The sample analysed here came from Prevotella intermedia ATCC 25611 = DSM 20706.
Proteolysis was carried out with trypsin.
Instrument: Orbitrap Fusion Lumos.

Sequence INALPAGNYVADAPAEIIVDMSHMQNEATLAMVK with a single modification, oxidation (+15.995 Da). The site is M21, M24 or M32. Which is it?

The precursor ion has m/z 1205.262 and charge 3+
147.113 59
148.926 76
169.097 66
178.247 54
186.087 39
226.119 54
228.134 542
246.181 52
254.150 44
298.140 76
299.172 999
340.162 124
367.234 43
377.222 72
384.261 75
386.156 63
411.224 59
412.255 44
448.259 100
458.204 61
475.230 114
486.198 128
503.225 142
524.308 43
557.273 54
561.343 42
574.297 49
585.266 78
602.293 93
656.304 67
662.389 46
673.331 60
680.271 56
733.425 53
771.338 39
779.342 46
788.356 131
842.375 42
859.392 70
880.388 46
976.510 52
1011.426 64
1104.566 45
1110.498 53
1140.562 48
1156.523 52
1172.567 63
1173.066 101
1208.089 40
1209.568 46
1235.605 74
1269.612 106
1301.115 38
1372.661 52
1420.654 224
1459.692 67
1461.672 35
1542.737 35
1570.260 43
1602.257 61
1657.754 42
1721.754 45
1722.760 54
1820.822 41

The position is M21, as in INALPAGNYVADAPAEIIVDM[Oxidation]SHMQNEATLAMVK. The ions y11 at 1235.605, y12 at 1372.661 and y13 at 1459.692 fit M21 and not M24. y3 at 377.222, y4 at 448.259 and y11 at 1235.605: consistent with M21, not with M32.

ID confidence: 99%
Peak identities:
| m/z | ion |
|---|---|
| 147.113 | y1 |
| 169.097 | internal-PA |
| 186.087 | internal-NA |
| 226.119 | internal-PAG |
| 228.134 | b2 |
| 246.181 | y2 |
| 298.140 | internal-PAE |
| 299.172 | b3 |
| 340.162 | internal-PAGN |
| 377.222 | y3 |
| 384.261 | a4 |
| 411.224 | internal-PAEI |
| 412.255 | b4 |
| 448.259 | y4 |
| 503.225 | internal-PAGNY |
| 524.308 | internal-PAEII |
| 561.343 | y5 |
| 602.293 | internal-PAGNYV |
| 662.389 | y6 |
| 733.425 | y7 |
| 976.510 | y9 |
| 1104.566 | y10 |
| 1140.562 | y21-CH4SO^2 |
| 1172.567 | y21^2 |
| 1173.066 | y21^2+i |
| 1208.089 | y22^2 |
| 1235.605 | y11 |
| 1301.115 | y24^2 |
| 1372.661 | y12 |
| 1459.692 | y13 |
| 1542.737 | y14-CH4SO |
| 1657.754 | y15-CH4SO |
| 1721.754 | y15 |
| 1722.760 | y15+i |
| 1820.822 | y16 |